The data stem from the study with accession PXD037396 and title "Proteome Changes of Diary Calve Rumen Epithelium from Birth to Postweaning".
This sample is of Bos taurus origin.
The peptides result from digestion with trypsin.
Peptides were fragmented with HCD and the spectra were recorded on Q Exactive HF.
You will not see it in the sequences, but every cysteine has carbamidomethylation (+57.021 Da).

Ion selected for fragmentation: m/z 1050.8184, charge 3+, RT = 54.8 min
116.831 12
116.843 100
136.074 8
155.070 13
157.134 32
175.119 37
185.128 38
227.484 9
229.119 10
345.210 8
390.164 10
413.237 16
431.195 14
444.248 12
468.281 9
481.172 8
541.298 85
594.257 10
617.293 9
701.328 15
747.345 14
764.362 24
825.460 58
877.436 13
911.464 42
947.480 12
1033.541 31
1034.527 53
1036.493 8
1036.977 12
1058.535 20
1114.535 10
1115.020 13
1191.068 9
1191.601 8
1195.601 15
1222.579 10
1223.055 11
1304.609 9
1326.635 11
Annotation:
imm(Y) 136.074
a2 157.134
b2 185.128
b4 413.237
y4 444.248
y5 541.298
y6 701.328
y8 911.464
y18^2+ 1036.493
y9 1058.535
y20^2+ 1114.535
y10 1195.601
y22^2+ 1222.579
y11 1326.635
Top candidate: ALIDMYSEGVADLGEM(+15.99)IMHFPLCPPAEK - 85%; ALIDMYSEGVADLGEMIM(+15.99)HFPLCPPAEK - 5%
Elemental formula: C139H216N32O43S4 | Monoisotopic mass: 3149.4582 Da | Mass error: -7.9 ppm | Matched intensity: 38% | Bond coverage: 12 of 27 | Measured neutral mass: 3149.433 Da | Residues whose order the peaks leave open: A1-L2, I3-D4, M5-Y6, S7-E8, G9-V10, A11-I17, P21-L22, P25-K28